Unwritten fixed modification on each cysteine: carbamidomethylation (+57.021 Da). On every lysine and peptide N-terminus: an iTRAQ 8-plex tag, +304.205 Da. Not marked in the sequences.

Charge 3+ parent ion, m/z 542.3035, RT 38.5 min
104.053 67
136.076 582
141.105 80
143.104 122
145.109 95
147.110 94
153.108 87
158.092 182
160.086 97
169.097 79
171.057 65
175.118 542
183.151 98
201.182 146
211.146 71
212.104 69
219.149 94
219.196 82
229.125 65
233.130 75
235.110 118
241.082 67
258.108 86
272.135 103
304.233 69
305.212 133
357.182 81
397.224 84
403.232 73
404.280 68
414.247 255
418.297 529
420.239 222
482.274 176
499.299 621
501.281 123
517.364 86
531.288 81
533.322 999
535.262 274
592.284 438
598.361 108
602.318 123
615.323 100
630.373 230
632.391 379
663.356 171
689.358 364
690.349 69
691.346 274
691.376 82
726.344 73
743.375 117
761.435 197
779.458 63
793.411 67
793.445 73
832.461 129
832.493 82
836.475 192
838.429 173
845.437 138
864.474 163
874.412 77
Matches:
1. LDPYAYVPLNR (confident)
Modifications: only the fixed ones; Formula: C69[13C]7H117N18[15N]O20; Matched intensity: 48%; Measured neutral mass: 1623.889 Da; Order not fixed by the main ion series: P8-N10
Peaks accounted for: 136.076 -> Y immonium; 158.092 -> y1-NH3; 175.118 -> y1; 272.135 -> y2-NH3; 305.212 -> tag ion; 418.297 -> b1; 482.274 -> y4-NH3; 499.299 -> y4; 533.322 -> b2; 598.361 -> y5; 630.373 -> b3; 691.346 -> int PYAYVP; 761.435 -> y6; 793.445 -> b4; 832.461 -> y7; 836.475 -> a5; 864.474 -> b5

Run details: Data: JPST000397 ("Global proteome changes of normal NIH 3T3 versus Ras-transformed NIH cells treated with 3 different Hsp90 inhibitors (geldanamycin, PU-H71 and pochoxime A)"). The biological source of the sample is Mus musculus. Recorded for this sample: material: cultured fibroblast cells; time: 24 h treatment; medium: DMEM with 10% fetal bovine serum; mixed in run: normal NIH-3T3 and Ras-transformed NIH-3T3 cells treated with vehicle (DMSO), geldanamycin, PU-H71 or pochoxime A. The proteins had been digested by trypsin. Tandem mass spectra were obtained on TripleTOF 5600.